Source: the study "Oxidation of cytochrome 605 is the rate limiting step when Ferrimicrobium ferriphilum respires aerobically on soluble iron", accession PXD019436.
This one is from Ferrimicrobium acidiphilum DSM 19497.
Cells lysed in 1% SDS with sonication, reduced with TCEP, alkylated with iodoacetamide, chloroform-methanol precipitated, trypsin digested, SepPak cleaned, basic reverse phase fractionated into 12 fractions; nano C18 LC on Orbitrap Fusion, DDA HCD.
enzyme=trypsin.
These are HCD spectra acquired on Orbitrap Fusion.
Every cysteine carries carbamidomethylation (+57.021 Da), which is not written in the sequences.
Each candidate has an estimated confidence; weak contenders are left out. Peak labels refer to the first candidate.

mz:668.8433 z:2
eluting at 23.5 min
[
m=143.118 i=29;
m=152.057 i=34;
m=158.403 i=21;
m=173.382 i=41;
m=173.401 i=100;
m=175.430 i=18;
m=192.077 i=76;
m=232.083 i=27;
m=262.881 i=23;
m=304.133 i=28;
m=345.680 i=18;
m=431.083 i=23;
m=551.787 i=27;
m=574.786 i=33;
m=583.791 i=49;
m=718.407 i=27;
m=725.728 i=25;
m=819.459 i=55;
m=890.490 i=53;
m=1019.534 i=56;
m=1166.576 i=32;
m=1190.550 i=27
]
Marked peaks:
a2: 143.118
y11-CH4SO 2+: 551.787
y11-H2O 2+: 574.786
y11 2+: 583.791
y7: 718.407
y8: 819.459
y9: 890.490
y10: 1019.534
y11: 1166.576
b12: 1190.550
Ranking:
1. AVM(+15.99)EATGSVLTNK, probability 0.99
Molecular formula: C55H97N15O21S | Monoisotopic mass: 1335.6704 Da | Precursor error: +1.2 ppm | Backbone bonds with an ion: 6 of 12 | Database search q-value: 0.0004 | Protein match: Serine hydroxymethyltransferase (glyA, A0A0D8FYN4) | Species: Ferrimicrobium acidiphilum